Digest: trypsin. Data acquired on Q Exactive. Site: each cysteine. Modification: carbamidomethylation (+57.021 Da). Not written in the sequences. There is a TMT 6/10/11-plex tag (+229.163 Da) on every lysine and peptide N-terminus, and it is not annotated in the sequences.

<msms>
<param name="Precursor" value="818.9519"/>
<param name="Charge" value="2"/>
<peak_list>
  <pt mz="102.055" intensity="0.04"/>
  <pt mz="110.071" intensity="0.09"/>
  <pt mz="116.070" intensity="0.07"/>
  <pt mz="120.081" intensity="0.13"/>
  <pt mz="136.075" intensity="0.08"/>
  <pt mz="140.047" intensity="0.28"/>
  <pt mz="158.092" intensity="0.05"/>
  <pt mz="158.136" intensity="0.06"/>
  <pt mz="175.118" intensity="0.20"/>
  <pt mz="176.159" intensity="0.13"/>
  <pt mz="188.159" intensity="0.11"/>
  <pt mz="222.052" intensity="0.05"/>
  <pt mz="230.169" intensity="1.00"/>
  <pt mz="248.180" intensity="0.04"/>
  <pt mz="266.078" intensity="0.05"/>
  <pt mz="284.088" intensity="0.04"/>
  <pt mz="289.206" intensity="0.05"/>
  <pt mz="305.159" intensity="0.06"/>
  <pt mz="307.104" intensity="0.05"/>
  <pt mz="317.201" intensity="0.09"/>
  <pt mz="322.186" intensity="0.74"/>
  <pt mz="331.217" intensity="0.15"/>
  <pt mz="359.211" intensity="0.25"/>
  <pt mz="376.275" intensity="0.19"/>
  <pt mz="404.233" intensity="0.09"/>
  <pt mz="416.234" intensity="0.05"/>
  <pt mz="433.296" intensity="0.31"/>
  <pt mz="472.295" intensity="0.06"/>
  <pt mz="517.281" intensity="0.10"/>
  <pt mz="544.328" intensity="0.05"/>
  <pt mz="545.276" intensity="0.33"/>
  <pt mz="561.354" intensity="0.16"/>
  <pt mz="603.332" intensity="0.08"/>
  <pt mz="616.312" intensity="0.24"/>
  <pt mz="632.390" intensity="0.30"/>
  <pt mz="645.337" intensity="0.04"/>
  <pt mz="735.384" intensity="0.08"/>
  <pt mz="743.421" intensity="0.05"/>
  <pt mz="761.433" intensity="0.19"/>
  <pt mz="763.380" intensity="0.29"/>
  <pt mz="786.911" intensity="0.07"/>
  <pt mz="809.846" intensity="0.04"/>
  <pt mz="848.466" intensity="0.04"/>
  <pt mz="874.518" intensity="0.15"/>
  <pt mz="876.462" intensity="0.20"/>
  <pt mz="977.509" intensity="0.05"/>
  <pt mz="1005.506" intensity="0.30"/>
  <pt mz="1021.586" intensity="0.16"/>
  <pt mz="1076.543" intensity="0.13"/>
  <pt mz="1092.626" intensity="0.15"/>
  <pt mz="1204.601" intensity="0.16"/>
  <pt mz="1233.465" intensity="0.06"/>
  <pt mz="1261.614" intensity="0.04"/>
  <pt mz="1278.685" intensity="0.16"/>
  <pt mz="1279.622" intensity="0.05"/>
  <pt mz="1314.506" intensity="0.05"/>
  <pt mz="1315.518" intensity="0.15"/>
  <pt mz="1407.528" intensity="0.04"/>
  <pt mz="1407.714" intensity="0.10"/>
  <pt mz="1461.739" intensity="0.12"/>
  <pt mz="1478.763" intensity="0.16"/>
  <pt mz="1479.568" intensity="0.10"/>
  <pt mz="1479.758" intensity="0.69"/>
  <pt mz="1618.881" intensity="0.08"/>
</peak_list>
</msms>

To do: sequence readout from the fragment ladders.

The precursor ion at m/z 818.9519 carries charge 2+, so its neutral mass is 1635.889 Da.

y series, read from the C-terminus, beginning at water plus a proton (19.018):
y1 376.275: +357.257 = K(+229.16)
y2 433.296: +57.021 = G
y3 561.354: +128.058 = Q
y4 632.390: +71.036 = A
y5 761.433: +129.043 = E
y6 874.518: +113.085 = L/I
y7 1021.586: +147.068 = F
y8 1092.626: +71.040 = A
y10 1278.685: +186.059 = possibly A + D, or E + G
Subtract the last y ion from the whole peptide (MH+): 358.21 = E with the terminal +229.16

b ladder, starting at 1.007 for a proton, read from the N-terminus:
b1 359.211: +358.204 = E with the terminal +229.16
b2 416.234: +57.023 = G
b3 545.276: +129.042 = E
b4 616.312: +71.036 = A
b5 763.380: +147.068 = F
b6 876.462: +113.082 = L/I
b7 1005.506: +129.044 = E
b8 1076.543: +71.037 = A
b9 1204.601: +128.058 = Q
b10 1261.614: +57.013 = G
Step from the final b ion to the whole peptide (MH+ - H2O): 357.27 = K(+229.16)

It matches EGEAFLEAQGK, which is 1635.887 Da by calculation. Caveat: nothing in these steps tells L from I.

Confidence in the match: secure
Annotation:
ion	m/z
y1	376.275
y2	433.296
y3	561.354
y4	632.390
y5	761.433
y6	874.518
y7	1021.586
y8	1092.626
y10	1278.685
b1	359.211
b2	416.234
b3	545.276
b4	616.312
b5	763.380
b6	876.462
b7	1005.506
b8	1076.543
b9	1204.601
b10	1261.614
y3-NH3	544.328
y5-H2O	743.421
a1	331.217
a3	517.281
a5	735.384
a6	848.466
a7	977.509
E immonium	102.055
F immonium	120.081
intact tag	230.169